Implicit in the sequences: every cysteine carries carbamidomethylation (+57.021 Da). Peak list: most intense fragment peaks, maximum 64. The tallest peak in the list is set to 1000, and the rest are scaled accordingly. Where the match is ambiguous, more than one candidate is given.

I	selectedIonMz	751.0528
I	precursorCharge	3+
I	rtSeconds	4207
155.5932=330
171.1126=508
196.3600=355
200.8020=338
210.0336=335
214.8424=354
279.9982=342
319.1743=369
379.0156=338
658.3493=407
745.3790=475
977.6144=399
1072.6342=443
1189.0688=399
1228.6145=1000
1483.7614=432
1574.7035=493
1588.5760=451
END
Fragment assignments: 658.35 is y_7; 745.38 is y_8 +S; 1228.61 is y_13; 171.11 is b_2 +LG
Top hit: LGELTMQLHPVAESSPAGGQTK (about even)

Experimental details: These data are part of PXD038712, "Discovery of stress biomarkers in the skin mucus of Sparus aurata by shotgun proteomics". Organism(s): Sparus aurata. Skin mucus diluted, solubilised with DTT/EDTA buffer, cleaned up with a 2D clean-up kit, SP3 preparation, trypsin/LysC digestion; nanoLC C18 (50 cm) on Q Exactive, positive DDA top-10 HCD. The sample: material: skin mucus; treatment: hypoxia. Proteins were proteolysed with trypsin. Instrument | Q Exactive.